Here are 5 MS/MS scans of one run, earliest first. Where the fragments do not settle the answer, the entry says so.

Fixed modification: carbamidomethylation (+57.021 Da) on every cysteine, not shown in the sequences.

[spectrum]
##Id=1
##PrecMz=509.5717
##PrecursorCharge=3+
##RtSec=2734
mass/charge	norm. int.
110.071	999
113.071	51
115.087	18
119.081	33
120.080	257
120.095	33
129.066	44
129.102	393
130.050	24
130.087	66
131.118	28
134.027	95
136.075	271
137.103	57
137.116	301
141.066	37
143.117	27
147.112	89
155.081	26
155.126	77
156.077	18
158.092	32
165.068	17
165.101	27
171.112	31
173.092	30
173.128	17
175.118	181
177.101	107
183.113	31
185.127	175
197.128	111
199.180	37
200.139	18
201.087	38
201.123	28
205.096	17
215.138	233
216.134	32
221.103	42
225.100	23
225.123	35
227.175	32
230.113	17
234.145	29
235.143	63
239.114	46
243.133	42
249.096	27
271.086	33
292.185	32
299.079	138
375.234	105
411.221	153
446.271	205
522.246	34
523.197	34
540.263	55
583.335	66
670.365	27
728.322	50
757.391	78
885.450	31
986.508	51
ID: ELCHTQSSHASLR isolated at M+1
Confidence in the match: 75%
Other contenders: ELCHTQ(+0.98)SSHASLR - 15%
Either deamidation, or the instrument picked a heavier isotope.
Marked peaks for the first candidate: 110.071: immonium H, 158.092: y1-17, 175.118: y1, 215.138: a2, 225.123: b2-18, 243.133: b2, 375.234: y3, 446.271: y4, 583.335: y5, 670.365: y6, 757.391: y7, 885.450: y8, 986.508: y9

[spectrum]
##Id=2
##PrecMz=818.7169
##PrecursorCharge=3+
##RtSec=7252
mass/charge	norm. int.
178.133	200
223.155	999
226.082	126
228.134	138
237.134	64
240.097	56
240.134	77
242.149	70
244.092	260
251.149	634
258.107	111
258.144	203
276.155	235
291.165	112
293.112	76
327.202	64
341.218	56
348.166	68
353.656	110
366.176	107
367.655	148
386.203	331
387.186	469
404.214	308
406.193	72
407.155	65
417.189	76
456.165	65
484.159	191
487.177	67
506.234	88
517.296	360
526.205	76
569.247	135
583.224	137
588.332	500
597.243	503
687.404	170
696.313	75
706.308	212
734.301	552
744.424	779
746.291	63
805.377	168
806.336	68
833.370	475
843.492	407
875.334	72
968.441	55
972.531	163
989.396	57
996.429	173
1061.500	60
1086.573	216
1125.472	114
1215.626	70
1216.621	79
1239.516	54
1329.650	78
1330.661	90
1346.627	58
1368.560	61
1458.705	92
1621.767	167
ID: HIDCAHVYQ(+0.98)NENEVGVAIQEK
Confidence in the match: 85%
Other contenders: HIDCAHVYQN(+0.98)ENEVGVAIQEK - 10%
The site of the modification is ambiguous.
Marked peaks for the first candidate: 223.155: a2, 228.134: int GVA, 237.134: int HV, 240.097: int QE-18, 242.149: int IQ, 244.092: int Q(+0.98)N, 251.149: b2, 258.107: int QE, 258.144: y2-18, 276.155: y2, 293.112: int YQ(+0.98), 327.202: int VGVA, 341.218: int GVAI, 348.166: b3-18, 366.176: b3, 367.655: b6^2+, 386.203: y3-18, 387.186: y3-17, 404.214: y3, 407.155: int YQ(+0.98)N, 417.189: b7^2+, 484.159: int DCAH, 487.177: int Q(+0.98)NEN, 517.296: y4, 526.205: b4, 569.247: a5, 588.332: y5, 597.243: b5, 687.404: y6, 706.308: a6, 734.301: b6, 744.424: y7, 805.377: a7, 833.370: b7, 843.492: y8, 968.441: a8, 972.531: y9, 996.429: b8, 1086.573: y10, 1125.472: b9, 1215.626: y11, 1216.621: y11 iso1, 1239.516: b10, 1329.650: y12, 1330.661: y12 iso1, 1368.560: b11, 1458.705: y13, 1621.767: y14

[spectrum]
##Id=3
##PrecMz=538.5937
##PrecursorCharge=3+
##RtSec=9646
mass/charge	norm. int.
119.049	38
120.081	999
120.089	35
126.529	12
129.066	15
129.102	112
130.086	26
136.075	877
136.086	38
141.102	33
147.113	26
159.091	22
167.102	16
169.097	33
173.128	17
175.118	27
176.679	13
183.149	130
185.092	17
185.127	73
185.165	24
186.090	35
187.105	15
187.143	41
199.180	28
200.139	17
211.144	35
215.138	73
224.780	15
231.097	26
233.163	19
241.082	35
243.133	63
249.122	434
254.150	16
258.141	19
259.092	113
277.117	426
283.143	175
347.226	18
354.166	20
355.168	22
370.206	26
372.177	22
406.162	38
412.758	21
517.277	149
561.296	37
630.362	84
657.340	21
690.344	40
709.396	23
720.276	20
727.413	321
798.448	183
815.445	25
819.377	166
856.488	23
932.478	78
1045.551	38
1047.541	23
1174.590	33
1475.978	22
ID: YFEQ(+0.98)LLEEEREK
Confidence in the match: 99%
Marked peaks: 120.081: immonium F, 129.102: y1-18, 130.086: y1-17, 136.075: immonium Y, 147.113: y1, 215.138: int Q(+0.98)L-28, 231.097: int EQ(+0.98)-28, 241.082: int EQ(+0.98)-18, 243.133: int Q(+0.98)L, 249.122: int FE-28, 258.141: y2-18, 259.092: int EQ(+0.98), 277.117: int FE, 283.143: a2, 354.166: int EQ(+0.98)L-18, 372.177: int EQ(+0.98)L, 406.162: int FEQ(+0.98), 561.296: y4, 690.344: y5, 819.377: y6, 932.478: y7, 1045.551: y8, 1174.590: y9

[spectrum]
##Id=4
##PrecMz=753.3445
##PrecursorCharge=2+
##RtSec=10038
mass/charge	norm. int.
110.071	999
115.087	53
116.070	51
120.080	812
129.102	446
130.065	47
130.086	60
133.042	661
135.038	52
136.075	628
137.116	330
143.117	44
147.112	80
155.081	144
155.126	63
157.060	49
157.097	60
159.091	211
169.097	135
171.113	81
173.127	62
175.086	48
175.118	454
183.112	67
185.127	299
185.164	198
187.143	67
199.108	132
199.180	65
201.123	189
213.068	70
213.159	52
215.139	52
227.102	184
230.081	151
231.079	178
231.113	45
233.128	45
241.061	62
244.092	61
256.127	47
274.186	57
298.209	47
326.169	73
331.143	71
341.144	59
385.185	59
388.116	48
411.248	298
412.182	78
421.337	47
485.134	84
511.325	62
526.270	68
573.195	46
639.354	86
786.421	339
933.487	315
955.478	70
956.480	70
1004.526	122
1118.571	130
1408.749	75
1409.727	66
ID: CPEN(+0.98)AFFLDHVR
Confidence in the match: 98%
Marked peaks: 110.071: immonium H, 120.080: immonium F, 133.042: a1, 175.118: y1, 199.108: int PE-28, 227.102: int PE, 274.186: y2, 411.248: y3, 485.134: b4-17, 526.270: y4, 573.195: b5, 639.354: y5, 786.421: y6, 933.487: y7, 1004.526: y8

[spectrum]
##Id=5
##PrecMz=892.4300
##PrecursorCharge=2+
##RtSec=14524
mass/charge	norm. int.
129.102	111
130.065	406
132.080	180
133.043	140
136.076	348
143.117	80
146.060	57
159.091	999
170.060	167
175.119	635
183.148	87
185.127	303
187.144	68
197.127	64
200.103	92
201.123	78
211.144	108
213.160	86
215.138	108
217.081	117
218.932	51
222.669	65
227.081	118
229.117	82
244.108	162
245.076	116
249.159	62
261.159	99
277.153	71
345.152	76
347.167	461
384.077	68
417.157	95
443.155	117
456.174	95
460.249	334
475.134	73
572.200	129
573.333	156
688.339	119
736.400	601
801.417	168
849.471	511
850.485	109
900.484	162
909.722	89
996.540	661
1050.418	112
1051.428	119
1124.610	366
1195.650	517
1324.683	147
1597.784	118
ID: WGTDEAQFIYILGN(+0.98)R
Confidence in the match: 90%
Marked peaks: 136.076: immonium Y, 159.091: immonium W, 175.119: y1, 200.103: int AQ, 217.081: int TD, 244.108: b2, 245.076: int DE, 249.159: int IY-28, 261.159: int FI, 277.153: int IY, 345.152: b3, 347.167: y3, 417.157: int TDEA, 460.249: y4, 573.333: y5, 736.400: y6, 849.471: y7, 996.540: y8, 1124.610: y9, 1195.650: y10, 1324.683: y11, 1597.784: y14

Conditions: Taxon: Homo sapiens. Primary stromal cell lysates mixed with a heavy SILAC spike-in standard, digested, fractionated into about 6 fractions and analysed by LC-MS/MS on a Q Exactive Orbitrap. Sample details: method: SILAC spike-in standard, Q Exactive LC-MS/MS. The peptides result from digestion with trypsin. Ions fragmented via HCD.